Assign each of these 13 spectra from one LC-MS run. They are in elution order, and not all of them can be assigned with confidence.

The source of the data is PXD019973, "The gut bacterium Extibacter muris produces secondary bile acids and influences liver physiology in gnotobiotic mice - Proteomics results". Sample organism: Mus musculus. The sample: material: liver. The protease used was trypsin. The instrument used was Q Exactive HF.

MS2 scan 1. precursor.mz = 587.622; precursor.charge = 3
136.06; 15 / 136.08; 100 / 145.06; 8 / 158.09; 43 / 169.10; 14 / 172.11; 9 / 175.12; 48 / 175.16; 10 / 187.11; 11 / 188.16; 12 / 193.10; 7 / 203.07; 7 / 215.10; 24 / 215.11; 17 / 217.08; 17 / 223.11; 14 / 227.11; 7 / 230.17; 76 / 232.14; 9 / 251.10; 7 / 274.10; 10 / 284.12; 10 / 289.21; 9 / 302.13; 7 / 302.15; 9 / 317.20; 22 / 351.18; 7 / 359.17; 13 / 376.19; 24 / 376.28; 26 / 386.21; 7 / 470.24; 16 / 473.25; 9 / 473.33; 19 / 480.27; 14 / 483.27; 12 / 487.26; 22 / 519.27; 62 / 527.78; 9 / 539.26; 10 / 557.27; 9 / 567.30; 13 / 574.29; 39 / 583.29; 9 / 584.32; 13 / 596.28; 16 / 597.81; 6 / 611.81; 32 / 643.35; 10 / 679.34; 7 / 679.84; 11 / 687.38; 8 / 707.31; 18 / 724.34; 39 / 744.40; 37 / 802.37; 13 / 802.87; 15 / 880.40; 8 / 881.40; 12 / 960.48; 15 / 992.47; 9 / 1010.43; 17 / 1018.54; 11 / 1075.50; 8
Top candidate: [+229.1629]-SYSR[+28.0313]GGGDQGYGSGR
Match confidence: 0.90
Calculated mass: 1759.8441 Da
Bonds covered: 10 of 14
Matched peaks: Imm-Y = 136.08 | GS internal = 145.06 | y1-NH3 = 158.09 | y1 = 175.12 | y2-NH3 = 215.11 | YS-CO internal = 223.11 | cleaved tag = 230.17 | y2 = 232.14 | YS internal = 251.10 | a1 = 289.21 | y3-NH3 = 302.15 | b1 = 317.20 | y4-NH3 = 359.17 | y4 = 376.19 | SR[+28.0313]GG internal = 386.21 | b2 = 480.27 | b8(2+) = 519.27 | y5 = 539.26 | b3 = 567.30 | b9-H2O(2+) = 574.29 | b9(2+) = 583.29 | y6 = 596.28 | b10(2+) = 611.81 | y7-NH3 = 707.31 | y7 = 724.34 | y11 = 1010.43

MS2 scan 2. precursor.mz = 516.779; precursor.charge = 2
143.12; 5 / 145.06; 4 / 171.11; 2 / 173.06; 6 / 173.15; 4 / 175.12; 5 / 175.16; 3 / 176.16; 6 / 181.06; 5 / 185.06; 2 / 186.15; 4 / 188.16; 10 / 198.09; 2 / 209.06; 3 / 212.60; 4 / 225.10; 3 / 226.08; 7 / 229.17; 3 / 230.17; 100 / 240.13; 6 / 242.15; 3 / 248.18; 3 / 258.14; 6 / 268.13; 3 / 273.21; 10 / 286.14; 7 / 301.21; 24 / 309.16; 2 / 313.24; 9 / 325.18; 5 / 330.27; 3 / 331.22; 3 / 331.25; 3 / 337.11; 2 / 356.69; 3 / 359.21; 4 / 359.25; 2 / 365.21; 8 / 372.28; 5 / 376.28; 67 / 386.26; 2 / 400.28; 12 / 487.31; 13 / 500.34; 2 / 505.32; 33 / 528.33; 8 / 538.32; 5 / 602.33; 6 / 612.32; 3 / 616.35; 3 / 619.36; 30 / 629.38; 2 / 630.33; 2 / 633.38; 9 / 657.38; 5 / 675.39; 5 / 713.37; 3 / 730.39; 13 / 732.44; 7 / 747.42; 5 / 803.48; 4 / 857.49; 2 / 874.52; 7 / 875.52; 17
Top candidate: DGLQNEK[+229.1629]
Match confidence: 0.98
Calculated mass: 1031.5450 Da
Bonds covered: 5 of 6
Matched peaks: a2 = 145.06 | b2 = 173.06 | cleaved tag = 230.17 | a3 = 258.14 | b3-H2O = 268.13 | b3 = 286.14 | y1-NH3 = 359.25 | y4-H2O(2+) = 365.21 | y1 = 376.28 | y2-H2O = 487.31 | y2 = 505.32 | y3-NH3 = 602.33 | y3 = 619.36 | y4-NH3 = 730.39 | y4 = 747.42

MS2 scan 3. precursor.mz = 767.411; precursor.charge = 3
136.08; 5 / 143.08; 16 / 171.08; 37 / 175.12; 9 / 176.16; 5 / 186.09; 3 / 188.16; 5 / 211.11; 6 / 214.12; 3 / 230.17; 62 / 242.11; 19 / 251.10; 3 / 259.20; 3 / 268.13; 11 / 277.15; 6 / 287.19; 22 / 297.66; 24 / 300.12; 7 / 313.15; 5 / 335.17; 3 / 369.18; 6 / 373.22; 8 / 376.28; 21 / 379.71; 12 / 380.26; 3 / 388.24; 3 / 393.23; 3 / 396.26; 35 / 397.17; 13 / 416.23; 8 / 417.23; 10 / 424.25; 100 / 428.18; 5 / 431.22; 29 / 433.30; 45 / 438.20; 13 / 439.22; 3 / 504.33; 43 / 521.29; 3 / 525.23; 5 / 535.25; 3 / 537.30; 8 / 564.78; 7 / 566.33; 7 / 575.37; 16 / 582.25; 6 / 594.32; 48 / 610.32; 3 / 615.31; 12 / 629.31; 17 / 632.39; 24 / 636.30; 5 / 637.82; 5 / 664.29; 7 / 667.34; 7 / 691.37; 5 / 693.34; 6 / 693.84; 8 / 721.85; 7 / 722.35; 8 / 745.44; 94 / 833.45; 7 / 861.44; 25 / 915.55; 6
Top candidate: [+229.1629]-GHP[+15.9949]GPP[+15.9949]GPP[+15.9949]GEQGLP[+15.9949]GAAGK[+229.1629]
Match confidence: 0.35
Matched peaks: AA internal = 143.08 | P[+15.9949]G internal = 171.08 | QG internal = 186.09 | PP[+15.9949] internal = 211.11 | cleaved tag = 230.17 | P[+15.9949]GA internal = 242.11 | a1 = 259.20 | P[+15.9949]GP internal = 268.13 | b1 = 287.19 | b4(2+) = 297.66 | P[+15.9949]GE internal = 300.12 | P[+15.9949]GAA internal = 313.15 | y6(2+) = 373.22 | y1 = 376.28 | a2 = 396.26 | PP[+15.9949]GE internal = 397.17 | b2 = 424.25 | P[+15.9949]GEQ internal = 428.18 | b7(2+) = 431.22 | y2 = 433.30 | P[+15.9949]GPP[+15.9949]G internal = 438.20 | y3 = 504.33 | PP[+15.9949]GEQ internal = 525.23 | P[+15.9949]GPP[+15.9949]GP internal = 535.25 | b3 = 537.30 | b10(2+) = 564.78 | a4 = 566.33 | y4 = 575.37 | PP[+15.9949]GEQG internal = 582.25 | b4 = 594.32 | b11(2+) = 629.31 | y5 = 632.39 | b5 = 691.37 | b12(2+) = 693.34 | b12(2+) isotope = 693.84 | b13(2+) = 721.85 | b13(2+) isotope = 722.35 | y6 = 745.44 | a7 = 833.45 | b7 = 861.44 | y8 = 915.55

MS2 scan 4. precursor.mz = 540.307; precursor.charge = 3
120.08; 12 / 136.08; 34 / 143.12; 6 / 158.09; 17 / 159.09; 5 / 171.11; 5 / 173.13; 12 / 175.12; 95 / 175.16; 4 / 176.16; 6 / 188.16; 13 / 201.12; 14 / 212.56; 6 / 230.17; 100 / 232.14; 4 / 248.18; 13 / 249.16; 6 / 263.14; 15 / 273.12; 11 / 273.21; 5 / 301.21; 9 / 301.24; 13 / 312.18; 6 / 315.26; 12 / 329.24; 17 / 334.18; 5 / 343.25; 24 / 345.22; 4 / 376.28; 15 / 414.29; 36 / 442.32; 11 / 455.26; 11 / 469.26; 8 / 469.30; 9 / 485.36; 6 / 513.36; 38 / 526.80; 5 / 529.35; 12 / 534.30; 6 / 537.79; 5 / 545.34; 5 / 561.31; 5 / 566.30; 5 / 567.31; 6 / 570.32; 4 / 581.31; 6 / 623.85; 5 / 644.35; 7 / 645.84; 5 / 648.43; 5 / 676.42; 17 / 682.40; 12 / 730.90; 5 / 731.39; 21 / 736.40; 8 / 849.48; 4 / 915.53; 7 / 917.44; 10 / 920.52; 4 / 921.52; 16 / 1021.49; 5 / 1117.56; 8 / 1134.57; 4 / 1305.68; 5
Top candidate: [+229.1629]-VISLSGEHSIIGR plus a sodium ion in place of a proton (+21.982 Da), site not determined
Match confidence: 0.90
Matched peaks: y1-NH3 = 158.09 | y1 = 175.12 | cleaved tag = 230.17 | y2 = 232.14 | a1 = 301.24 | b1 = 329.24 | y3 = 345.22 | b2 = 442.32 | b3 = 529.35 | precursor-H2O(3+) = 534.30 | b8(2+) = 537.79 | y5 = 545.34 | b9(2+) = 581.31 | y12(2+) = 645.84 | y6 = 682.40

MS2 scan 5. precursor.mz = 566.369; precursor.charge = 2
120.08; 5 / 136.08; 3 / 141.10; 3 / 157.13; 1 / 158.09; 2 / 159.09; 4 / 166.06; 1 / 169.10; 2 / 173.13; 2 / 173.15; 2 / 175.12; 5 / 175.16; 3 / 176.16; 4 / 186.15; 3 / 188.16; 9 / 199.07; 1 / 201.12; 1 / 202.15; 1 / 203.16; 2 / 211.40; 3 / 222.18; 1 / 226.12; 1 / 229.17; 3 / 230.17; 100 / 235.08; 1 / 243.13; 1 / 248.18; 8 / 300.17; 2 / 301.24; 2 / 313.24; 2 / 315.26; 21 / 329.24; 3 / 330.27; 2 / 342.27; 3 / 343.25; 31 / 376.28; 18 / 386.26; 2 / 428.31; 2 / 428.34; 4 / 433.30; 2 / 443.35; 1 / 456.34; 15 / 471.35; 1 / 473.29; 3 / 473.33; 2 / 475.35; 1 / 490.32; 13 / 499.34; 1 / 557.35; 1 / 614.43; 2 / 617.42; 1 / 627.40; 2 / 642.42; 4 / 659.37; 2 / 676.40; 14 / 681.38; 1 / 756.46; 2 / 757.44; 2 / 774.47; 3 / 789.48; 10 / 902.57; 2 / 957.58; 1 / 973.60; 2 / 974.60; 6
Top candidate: K[+229.1629]IGGGNK[+229.1629]
Match confidence: 0.40
Alternatives: [+229.1629]-KIGGGNK[+229.1629], 0.15
Too few site-determining ions to place the modification firmly.
Matched peaks for the first candidate: cleaved tag = 230.17 | a1 = 330.27 | y1 = 376.28 | a2 = 443.35 | b2 = 471.35 | y2-NH3 = 473.29 | y2 = 490.32 | b5 = 642.42 | b6 = 756.46 | y6-NH3 = 757.44 | y6 = 774.47

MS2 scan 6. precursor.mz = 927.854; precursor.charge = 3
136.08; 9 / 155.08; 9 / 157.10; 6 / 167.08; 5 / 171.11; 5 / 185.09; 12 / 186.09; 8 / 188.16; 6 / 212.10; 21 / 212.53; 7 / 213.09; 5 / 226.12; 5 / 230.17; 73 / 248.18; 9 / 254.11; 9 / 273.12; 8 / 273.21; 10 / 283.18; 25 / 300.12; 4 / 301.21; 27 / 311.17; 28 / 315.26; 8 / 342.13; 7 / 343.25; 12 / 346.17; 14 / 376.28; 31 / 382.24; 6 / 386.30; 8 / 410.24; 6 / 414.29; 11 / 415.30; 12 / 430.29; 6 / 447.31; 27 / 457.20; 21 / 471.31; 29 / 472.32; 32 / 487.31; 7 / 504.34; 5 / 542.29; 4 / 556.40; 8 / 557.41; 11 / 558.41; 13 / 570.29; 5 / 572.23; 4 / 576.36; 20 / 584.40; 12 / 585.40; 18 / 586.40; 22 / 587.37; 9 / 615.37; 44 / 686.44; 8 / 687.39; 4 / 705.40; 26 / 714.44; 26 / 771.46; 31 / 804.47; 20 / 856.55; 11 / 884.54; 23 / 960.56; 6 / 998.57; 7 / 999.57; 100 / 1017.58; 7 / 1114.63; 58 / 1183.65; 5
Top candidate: [+229.1629]-ISGQVGLDPSSGQLVPGGVVEEAK[+229.1629]
Match confidence: 0.99
Calculated mass: 2780.5326 Da
Bonds covered: 17 of 23
Matched peaks: PG internal = 155.08 | VG internal = 157.10 | PS-H2O internal = 167.08 | GL internal = 171.11 | PS internal = 185.09 | GQ internal = 186.09 | PGG internal = 212.10 | DP internal = 213.09 | cleaved tag = 230.17 | SGQ internal = 273.12 | DPS internal = 300.12 | VPGG internal = 311.17 | a1 = 315.26 | b1 = 343.25 | y1 = 376.28 | PGGVV internal = 410.24 | b2 = 430.29 | y2 = 447.31 | PSSGQ internal = 457.20 | b3 = 487.31 | PSSGQL internal = 570.29 | y3 = 576.36 | a4 = 587.37 | b4 = 615.37 | a5 = 686.44 | y4-H2O = 687.39 | y4 = 705.40 | b5 = 714.44 | b6 = 771.46 | y5 = 804.47 | a7 = 856.55 | b7 = 884.54 | y7 = 960.56 | b8 = 999.57 | y8 = 1017.58 | y9 = 1114.63 | b10 = 1183.65

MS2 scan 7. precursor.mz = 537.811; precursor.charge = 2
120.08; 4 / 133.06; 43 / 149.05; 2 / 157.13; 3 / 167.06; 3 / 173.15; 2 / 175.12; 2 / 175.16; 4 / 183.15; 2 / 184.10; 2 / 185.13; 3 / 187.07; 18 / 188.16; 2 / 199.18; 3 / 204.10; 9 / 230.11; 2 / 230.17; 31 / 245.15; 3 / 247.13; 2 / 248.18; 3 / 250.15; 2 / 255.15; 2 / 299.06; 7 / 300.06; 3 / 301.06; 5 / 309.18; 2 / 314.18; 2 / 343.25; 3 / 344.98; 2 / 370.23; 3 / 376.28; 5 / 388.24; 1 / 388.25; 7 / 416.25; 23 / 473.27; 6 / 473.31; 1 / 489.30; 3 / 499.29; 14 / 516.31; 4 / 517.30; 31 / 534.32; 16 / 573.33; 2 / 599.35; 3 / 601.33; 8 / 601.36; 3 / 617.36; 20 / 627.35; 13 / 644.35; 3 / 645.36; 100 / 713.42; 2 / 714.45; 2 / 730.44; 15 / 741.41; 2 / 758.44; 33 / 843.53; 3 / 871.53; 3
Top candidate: [+229.1629]-WTQLLAN
Match confidence: 0.98
Calculated mass: 1073.6072 Da
Bonds covered: 6 of 6
Matched peaks: y1 = 133.06 | LA-CO internal = 157.13 | LA internal = 185.13 | y2-NH3 = 187.07 | y2 = 204.10 | TQ internal = 230.11 | cleaved tag = 230.17 | a1 = 388.25 | b1 = 416.25 | a2 = 489.30 | b2-H2O = 499.29 | b2 = 517.30 | a3 = 617.36 | b3-H2O = 627.35 | b3 = 645.36 | a4 = 730.44 | b4-NH3 = 741.41 | b4 = 758.44 | a5 = 843.53 | b5 = 871.53

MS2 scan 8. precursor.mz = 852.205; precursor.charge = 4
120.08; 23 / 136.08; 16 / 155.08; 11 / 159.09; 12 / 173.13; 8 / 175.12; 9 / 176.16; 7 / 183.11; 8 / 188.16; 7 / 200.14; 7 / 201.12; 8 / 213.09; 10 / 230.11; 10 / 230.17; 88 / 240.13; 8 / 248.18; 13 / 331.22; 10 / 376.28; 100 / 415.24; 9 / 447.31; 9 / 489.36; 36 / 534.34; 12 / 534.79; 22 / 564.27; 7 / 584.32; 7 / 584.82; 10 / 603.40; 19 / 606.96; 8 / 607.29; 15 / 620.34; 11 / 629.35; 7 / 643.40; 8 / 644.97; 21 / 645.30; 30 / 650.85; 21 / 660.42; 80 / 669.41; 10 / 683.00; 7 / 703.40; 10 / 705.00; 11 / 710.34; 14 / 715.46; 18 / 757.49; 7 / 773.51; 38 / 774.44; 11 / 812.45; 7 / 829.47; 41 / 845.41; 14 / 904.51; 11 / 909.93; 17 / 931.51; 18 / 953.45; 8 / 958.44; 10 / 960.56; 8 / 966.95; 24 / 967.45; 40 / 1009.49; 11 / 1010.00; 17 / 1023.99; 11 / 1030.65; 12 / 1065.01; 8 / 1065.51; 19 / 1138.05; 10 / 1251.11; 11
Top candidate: [+229.1629]-RITNDAREDEMEENLTQVGSILGNLK[+229.1629] via the M+2 peak
Match confidence: 0.90
Calculated mass: 3402.7819 Da
Bonds covered: 12 of 25
Matched peaks: SI-CO internal = 173.13 | SI-H2O internal = 183.11 | SI internal = 201.12 | TQ internal = 230.11 | cleaved tag = 230.17 | y1 = 376.28 | b5(2+) = 415.24 | y2 = 489.36 | b8-H2O(2+) = 584.32 | b8-NH3(2+) = 584.82 | y3 = 603.40 | b13(3+) = 606.96 | b13(3+) isotope = 607.29 | y4-NH3 = 643.40 | b14(3+) = 644.97 | b14(3+) isotope = 645.30 | b9(2+) = 650.85 | y4 = 660.42 | y5 = 773.51 | b5-NH3 = 812.45 | b5 = 829.47 | b12(2+) = 845.41 | b13(2+) = 909.93 | b14-NH3(2+) = 958.44 | b14(2+) = 966.95 | b14(2+) isotope = 967.45 | y8 = 1030.65 | b16-H2O(2+) = 1065.01 | b16-NH3(2+) = 1065.51 | b17(2+) = 1138.05

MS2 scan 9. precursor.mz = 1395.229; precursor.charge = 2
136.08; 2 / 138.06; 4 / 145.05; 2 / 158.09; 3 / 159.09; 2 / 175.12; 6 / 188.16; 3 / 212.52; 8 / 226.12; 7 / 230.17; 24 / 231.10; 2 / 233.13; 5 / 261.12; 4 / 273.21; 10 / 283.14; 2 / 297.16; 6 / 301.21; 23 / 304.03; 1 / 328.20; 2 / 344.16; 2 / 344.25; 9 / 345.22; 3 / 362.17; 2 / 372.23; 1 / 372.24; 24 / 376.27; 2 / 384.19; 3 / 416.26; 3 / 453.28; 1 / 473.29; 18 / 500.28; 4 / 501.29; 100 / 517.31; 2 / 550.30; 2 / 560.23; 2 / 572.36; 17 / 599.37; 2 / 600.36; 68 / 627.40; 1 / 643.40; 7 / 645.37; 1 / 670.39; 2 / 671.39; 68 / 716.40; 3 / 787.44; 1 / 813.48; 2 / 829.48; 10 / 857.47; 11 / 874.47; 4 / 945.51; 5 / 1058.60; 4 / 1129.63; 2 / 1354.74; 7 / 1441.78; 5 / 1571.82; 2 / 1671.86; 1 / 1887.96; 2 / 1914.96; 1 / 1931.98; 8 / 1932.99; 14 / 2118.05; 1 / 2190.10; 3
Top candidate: [+229.1629]-AAEVAWPYTESPQALASAAQTAGLR via the M+1 peak
Match confidence: 0.99
Calculated mass: 2787.4394 Da
Bonds covered: 20 of 24
Matched peaks: Imm-Y = 136.08 | y1-NH3 = 158.09 | Imm-W = 159.09 | y1 = 175.12 | PQ internal = 226.12 | cleaved tag = 230.17 | TE internal = 231.10 | PY-CO internal = 233.13 | PY internal = 261.12 | a1 = 273.21 | PQA internal = 297.16 | b1 = 301.21 | y3-NH3 = 328.20 | PYT-H2O internal = 344.16 | a2 = 344.25 | y3 = 345.22 | PYT internal = 362.17 | b2 = 372.24 | SPQA internal = 384.19 | y4 = 416.26 | a3 = 473.29 | y5-NH3 = 500.28 | b3 = 501.29 | y5 = 517.31 | a4 = 572.36 | b4 = 600.36 | a5 = 643.40 | y6 = 645.37 | b5 = 671.39 | y7 = 716.40 | y8 = 787.44 | a6 = 829.48 | b6 = 857.47 | y9 = 874.47 | y10 = 945.51 | y11 = 1058.60 | y12 = 1129.63 | y14 = 1354.74 | y15 = 1441.78 | y17 = 1671.86 | b16 = 1914.96 | y19 = 1931.98 | y19 isotope = 1932.99 | y20 = 2118.05

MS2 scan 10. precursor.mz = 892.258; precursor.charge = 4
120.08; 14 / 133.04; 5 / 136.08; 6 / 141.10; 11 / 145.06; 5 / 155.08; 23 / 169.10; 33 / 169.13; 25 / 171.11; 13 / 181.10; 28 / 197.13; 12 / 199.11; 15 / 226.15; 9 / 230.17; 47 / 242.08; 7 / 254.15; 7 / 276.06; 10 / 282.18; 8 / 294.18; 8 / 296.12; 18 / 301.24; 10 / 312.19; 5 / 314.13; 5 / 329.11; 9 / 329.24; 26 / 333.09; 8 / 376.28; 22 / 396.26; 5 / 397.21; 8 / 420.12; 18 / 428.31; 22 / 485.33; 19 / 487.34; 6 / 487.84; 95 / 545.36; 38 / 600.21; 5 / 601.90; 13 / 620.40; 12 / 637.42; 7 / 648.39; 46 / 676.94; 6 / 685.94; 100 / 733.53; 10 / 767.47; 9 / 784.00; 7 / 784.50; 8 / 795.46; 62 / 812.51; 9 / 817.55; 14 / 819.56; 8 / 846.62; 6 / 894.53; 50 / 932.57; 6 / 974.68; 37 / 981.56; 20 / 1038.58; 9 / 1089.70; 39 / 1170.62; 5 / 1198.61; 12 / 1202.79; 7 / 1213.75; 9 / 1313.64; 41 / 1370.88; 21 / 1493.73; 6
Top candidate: [+229.1629]-VVGYFVSGC[+57.0215]DPTIM[+15.9949]GIGPVPAIN[+0.9840]GALK[+229.1629]K[+229.1629] via the M+1 peak
Match confidence: 0.90
Calculated mass: 3563.9704 Da
Bonds covered: 20 of 27
Matched peaks: Imm-F = 120.08 | Imm-C(cam) = 133.04 | Imm-Y = 136.08 | PA-CO internal = 141.10 | SG internal = 145.06 | GP internal = 155.08 | PA internal = 169.10 | PV-CO internal = 169.13 | GI internal = 171.11 | PT-H2O internal = 181.10 | PV internal = 197.13 | PT internal = 199.11 | cleaved tag = 230.17 | GPV internal = 254.15 | C[+57.0215]D internal = 276.06 | PAI internal = 282.18 | PVP internal = 294.18 | DPT-H2O internal = 296.12 | a1 = 301.24 | PTI internal = 312.19 | DPT internal = 314.13 | b1 = 329.24 | GC[+57.0215]D internal = 333.09 | y1 = 376.28 | PAIN[+0.9840] internal = 397.21 | SGC[+57.0215]D internal = 420.12 | b2 = 428.31 | b3 = 485.33 | y5(2+) = 487.84 | y6(2+) = 545.36 | y7(2+) = 601.90 | a4 = 620.40 | y8(2+) = 637.42 | b4 = 648.39 | y9(2+) = 685.94 | y2 = 733.53 | a5 = 767.47 | y11(2+) = 784.00 | y11(2+) isotope = 784.50 | b5 = 795.46 | y12(2+) = 812.51 | y3 = 846.62 | b6 = 894.53 | y5 = 974.68 | b7 = 981.56 | b8 = 1038.58 | y6 = 1089.70 | a9 = 1170.62 | b9 = 1198.61 | y7 = 1202.79 | b10 = 1313.64 | y9 = 1370.88 | b12-H2O = 1493.73

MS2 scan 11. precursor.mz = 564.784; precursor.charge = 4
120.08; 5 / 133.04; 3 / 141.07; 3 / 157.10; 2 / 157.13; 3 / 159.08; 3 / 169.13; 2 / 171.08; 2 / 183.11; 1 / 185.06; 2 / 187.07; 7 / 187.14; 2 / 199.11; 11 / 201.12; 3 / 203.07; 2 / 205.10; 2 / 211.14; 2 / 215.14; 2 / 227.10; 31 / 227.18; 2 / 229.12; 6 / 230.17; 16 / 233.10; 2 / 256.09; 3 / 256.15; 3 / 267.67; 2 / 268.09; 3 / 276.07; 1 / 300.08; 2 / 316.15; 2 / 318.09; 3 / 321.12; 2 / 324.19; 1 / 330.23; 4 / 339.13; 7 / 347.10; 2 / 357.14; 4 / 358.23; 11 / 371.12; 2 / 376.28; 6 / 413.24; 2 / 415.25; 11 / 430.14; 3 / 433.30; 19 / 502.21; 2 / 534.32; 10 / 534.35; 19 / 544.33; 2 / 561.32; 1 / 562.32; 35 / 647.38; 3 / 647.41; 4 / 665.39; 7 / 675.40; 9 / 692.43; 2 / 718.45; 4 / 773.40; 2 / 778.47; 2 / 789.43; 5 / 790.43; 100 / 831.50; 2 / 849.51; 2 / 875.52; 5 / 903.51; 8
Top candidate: ADC[+57.0215]TITMADSDLLALMTGK[+229.1629]
Match confidence: 0.90
Calculated mass: 2255.1050 Da
Bonds covered: 8 of 18
Matched peaks: Imm-C(cam) = 133.04 | a2 = 159.08 | b2 = 187.07 | cleaved tag = 230.17 | y4-H2O(2+) = 324.19 | b3 = 347.10 | y1 = 376.28 | b4-H2O = 430.14 | y2 = 433.30 | y3 = 534.35 | y4-H2O = 647.38 | y4 = 665.39 | y5 = 778.47 | y6-H2O = 831.50 | y6 = 849.51

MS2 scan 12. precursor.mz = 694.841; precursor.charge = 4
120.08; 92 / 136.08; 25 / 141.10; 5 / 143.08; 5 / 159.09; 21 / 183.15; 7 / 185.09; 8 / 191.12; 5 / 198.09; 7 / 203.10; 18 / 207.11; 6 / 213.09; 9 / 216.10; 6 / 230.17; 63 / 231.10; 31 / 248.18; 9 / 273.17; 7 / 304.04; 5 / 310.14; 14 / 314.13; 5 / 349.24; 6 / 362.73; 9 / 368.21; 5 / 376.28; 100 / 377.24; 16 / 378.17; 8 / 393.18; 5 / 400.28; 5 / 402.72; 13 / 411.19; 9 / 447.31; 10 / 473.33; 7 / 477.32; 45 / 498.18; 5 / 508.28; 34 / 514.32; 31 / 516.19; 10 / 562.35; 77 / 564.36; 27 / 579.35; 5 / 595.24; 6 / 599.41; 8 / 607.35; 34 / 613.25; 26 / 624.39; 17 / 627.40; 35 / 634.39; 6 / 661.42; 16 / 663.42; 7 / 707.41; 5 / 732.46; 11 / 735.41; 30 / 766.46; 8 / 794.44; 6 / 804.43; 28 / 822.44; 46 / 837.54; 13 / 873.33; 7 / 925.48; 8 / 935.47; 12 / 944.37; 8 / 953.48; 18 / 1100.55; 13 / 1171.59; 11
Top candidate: [+229.1629]-FMVQSMFAPPDTSDMEAVWK[+229.1629] via the M+1 peak
Match confidence: 0.90
Calculated mass: 2774.3524 Da
Bonds covered: 12 of 19
Matched peaks: Imm-F = 120.08 | Imm-W = 159.09 | PD-CO internal = 185.09 | QS-H2O internal = 198.09 | PD internal = 213.09 | QS internal = 216.10 | cleaved tag = 230.17 | y2-NH3(2+) = 273.17 | PPD internal = 310.14 | PDT internal = 314.13 | a1 = 349.24 | y1 = 376.28 | b1 = 377.24 | PPDT internal = 411.19 | b2 = 508.28 | PDTSD internal = 516.19 | y2 = 562.35 | a3 = 579.35 | b3 = 607.35 | PPDTSD internal = 613.25 | y3 = 661.42 | a4 = 707.41 | y4 = 732.46 | b4 = 735.41 | a5 = 794.44 | b5-H2O = 804.43 | b5 = 822.44 | a6 = 925.48 | b6-H2O = 935.47 | b6 = 953.48 | b7 = 1100.55 | b8 = 1171.59

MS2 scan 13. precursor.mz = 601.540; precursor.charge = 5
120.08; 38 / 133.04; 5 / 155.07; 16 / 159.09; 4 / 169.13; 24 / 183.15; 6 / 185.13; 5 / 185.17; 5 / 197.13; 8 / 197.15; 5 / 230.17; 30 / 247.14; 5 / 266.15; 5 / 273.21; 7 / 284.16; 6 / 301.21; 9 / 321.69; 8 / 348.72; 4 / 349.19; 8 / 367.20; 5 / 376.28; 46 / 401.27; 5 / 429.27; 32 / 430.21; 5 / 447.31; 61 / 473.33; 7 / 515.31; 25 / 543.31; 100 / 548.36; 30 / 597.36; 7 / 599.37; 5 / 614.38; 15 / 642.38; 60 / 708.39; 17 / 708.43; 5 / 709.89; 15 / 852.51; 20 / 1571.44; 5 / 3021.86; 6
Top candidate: [+229.1629]-AQNVPLPVSTLVEFVIAATDC[+57.0215]TAK[+229.1629] via the M+1 peak
Match confidence: 0.90
Calculated mass: 3001.6564 Da
Bonds covered: 9 of 23
Matched peaks: Imm-F = 120.08 | Imm-C(cam) = 133.04 | VP-CO internal = 169.13 | IA internal = 185.13 | VP internal = 197.13 | cleaved tag = 230.17 | FV internal = 247.14 | PVS-H2O internal = 266.15 | a1 = 273.21 | PVS internal = 284.16 | b1 = 301.21 | y1 = 376.28 | a2 = 401.27 | b2 = 429.27 | y2 = 447.31 | a3 = 515.31 | b3 = 543.31 | y3 = 548.36 | PVSTLV internal = 597.36 | a4 = 614.38 | b4 = 642.38 | y4 = 708.39 | b6 = 852.51